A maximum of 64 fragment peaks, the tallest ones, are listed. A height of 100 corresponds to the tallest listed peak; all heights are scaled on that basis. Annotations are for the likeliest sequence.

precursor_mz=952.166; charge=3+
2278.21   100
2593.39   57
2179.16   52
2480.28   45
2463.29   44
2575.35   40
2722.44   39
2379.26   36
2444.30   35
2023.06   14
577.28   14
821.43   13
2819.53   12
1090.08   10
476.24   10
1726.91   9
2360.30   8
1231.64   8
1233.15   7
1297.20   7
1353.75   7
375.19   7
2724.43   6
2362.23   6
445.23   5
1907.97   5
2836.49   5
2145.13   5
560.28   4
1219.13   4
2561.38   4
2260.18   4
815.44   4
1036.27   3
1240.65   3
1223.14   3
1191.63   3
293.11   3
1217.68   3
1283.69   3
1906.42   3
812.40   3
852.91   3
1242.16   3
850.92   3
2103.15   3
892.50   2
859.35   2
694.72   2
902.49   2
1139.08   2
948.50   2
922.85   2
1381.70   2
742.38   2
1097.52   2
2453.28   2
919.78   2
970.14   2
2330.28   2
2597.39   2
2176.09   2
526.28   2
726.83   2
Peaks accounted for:
mz,ion
375.19,y3
476.24,y4
577.28,y5
2463.29,y23
293.11,b2
812.40,b7
742.38,b13(2+)
1726.91,b15
2023.06,b18
2179.16,b20
1090.08,b20(2+)
2278.21,b21
2379.26,b22
2480.28,b23
1240.65,b23(2+)
2593.39,b24
1297.20,b24(2+)
2722.44,b25
1223.14,y23-H2O(2+)
560.28,b5-H2O
2260.18,b21-H2O
2362.23,b22-NH3
1231.64,b23-H2O(2+)
2575.35,b24-H2O
Possible identities: {"YEVSVYALKDTLTSRPAQGVVTTLEN": 0.90}
Chemical formula: C126H204N32O43 | Calculated monoisotopic mass: 2853.4760 Da | From protein: Fibronectin (FN1, P02751) | Observed mass: 2853.476 Da | Peptide ends: one end was not made by the enzyme

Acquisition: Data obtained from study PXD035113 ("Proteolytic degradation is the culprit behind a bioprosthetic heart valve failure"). Species sampled: Homo sapiens. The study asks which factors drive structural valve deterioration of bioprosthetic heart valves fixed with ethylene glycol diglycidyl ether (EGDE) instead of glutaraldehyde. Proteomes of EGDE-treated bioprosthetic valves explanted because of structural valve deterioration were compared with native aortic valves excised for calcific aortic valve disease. Peptides were produced with trypsin as the protease. The peptides were measured on maXis.